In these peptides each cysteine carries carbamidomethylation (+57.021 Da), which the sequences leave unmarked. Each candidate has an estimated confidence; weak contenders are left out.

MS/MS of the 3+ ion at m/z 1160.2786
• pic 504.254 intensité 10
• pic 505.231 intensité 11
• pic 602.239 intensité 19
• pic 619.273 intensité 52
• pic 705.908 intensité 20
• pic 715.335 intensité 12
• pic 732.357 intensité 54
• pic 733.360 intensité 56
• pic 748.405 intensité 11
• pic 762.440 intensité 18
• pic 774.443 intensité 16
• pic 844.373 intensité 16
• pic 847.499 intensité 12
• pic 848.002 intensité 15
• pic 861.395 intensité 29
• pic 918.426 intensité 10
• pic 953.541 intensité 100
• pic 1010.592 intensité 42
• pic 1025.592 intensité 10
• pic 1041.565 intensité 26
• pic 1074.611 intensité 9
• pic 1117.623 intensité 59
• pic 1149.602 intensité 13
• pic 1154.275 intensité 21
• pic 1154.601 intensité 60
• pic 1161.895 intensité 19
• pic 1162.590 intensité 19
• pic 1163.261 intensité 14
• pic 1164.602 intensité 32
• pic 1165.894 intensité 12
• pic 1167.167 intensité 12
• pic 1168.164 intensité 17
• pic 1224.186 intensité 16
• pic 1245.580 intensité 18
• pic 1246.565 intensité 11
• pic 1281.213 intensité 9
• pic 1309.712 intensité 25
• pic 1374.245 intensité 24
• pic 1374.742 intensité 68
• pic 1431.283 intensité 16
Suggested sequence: LDEFNIEGNNVSQLPDGLLSSLVHLNTISLAR [high, 90%]
Modifications: none | Chemical formula: C152H248N42O51 | Monoisotopic mass: 3477.8104 Da | Mass error: +1.0 ppm | Matched intensity: 69% | Backbone bonds with an ion: 13 of 31 | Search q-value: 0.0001 | Order not shown by the fragments: L1-F4, S12-L14, P15-D16, G17-L18, S20-L25, N26-R32
Fragment annotation:
774.443	y7
705.908	y13(2+)
762.440	y14(2+) +L
847.499	y16(2+) +GL
953.541	y18(2+) +PD
1117.623	y21(2+) +SQL
1167.167	y22(2+) +V
1224.186	y23(2+) +N
1281.213	y24(2+) +N
1309.712	y25(2+) +G
1374.245	y26(2+) +E
505.231	b4
619.273	b5 +N
732.357	b6 +I
861.395	b7 +E
918.426	b8 +G
1245.580	b11 +NNV
602.239	b5-17
715.335	b6-17
844.373	b7-17
1154.275	precursor-18(3+)
1154.601	precursor-17(3+)
848.002	y16(2+) isotope
1374.742	y26(2+) isotope

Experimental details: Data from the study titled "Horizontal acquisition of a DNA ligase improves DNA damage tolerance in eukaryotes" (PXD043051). Organism(s): Adineta vaga. Sample details: material: whole animal soluble protein extract. Proteins were subjected to digestion with trypsin. MS instrument: timsTOF Pro.